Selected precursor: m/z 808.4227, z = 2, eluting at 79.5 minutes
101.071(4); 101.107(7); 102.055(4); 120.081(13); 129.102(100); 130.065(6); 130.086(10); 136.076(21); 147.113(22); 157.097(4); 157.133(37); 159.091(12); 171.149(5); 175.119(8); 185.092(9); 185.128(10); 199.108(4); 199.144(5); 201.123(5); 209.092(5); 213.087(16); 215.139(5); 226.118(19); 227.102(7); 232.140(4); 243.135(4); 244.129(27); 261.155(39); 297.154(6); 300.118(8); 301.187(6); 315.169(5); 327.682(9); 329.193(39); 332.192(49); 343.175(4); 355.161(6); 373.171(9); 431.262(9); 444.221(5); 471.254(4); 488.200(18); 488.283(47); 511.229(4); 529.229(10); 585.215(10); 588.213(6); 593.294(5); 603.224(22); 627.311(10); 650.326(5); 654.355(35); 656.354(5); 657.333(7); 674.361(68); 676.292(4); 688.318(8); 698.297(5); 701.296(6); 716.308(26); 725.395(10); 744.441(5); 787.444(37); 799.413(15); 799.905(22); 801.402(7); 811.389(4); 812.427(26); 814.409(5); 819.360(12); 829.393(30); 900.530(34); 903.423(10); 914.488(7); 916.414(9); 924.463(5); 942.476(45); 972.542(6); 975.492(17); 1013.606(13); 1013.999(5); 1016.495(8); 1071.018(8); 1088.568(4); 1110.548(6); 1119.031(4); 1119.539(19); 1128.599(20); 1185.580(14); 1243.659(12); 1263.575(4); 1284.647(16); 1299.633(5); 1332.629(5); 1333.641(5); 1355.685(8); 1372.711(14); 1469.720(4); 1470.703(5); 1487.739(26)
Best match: KDEDDILIWGVANK
Confidence: 99%
Chemical formula: C72H114N18O24
Explained intensity: 64%
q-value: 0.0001
Order not shown by the fragments: none
Peaks accounted for: [(101.107, "a(1)"), (102.055, "immonium E"), (129.102, "y(1)-H2O"), (130.086, "y(1)-NH3"), (147.113, "y(1)"), (157.097, "int(GV)"), (159.091, "immonium W"), (226.118, "b(2)-H2O"), (227.102, "b(2)-NH3"), (244.129, "b(2)"), (261.155, "y(2)"), (315.169, "y(3)-NH3"), (332.192, "y(3)"), (343.175, "int(WGV)"), (355.161, "b(3)-H2O"), (373.171, "b(3)"), (431.262, "y(4)"), (471.254, "y(5)-NH3"), (488.200, "b(4)"), (488.283, "y(5)"), (585.215, "b(5)-H2O"), (593.294, "b(10)++"), (603.224, "b(5)"), (657.333, "y(6)-NH3"), (674.361, "y(6)"), (688.318, "a(6)"), (698.297, "b(6)-H2O"), (716.308, "b(6)"), (787.444, "y(7)"), (799.413, "prec-H2O++"), (799.905, "prec-NH3++"), (801.402, "a(7)"), (811.389, "b(7)-H2O"), (829.393, "b(7)"), (900.530, "y(8)"), (914.488, "a(8)"), (924.463, "b(8)-H2O"), (942.476, "b(8)"), (1013.606, "y(9)"), (1110.548, "b(9)-H2O"), (1185.580, "b(10)"), (1243.659, "y(11)"), (1284.647, "b(11)"), (1355.685, "b(12)"), (1372.711, "y(12)"), (1469.720, "b(13)"), (1470.703, "y(13)-NH3"), (1487.739, "y(13)")]

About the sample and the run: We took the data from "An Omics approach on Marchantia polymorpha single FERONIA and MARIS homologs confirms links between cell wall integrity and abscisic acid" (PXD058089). The material is from Marchantia polymorpha. Sample conditions: run type: fraction series; material: thallus with rhizoids; pooled conditions: Tak-1, Tak-2, Mpfer-1, Mpmri-1; extract: strong cation exchange fractionation; fraction: SCX fraction 6. Enzyme used for proteolysis: trypsin. Precursors were fragmented using HCD; instrument: Q Exactive Plus.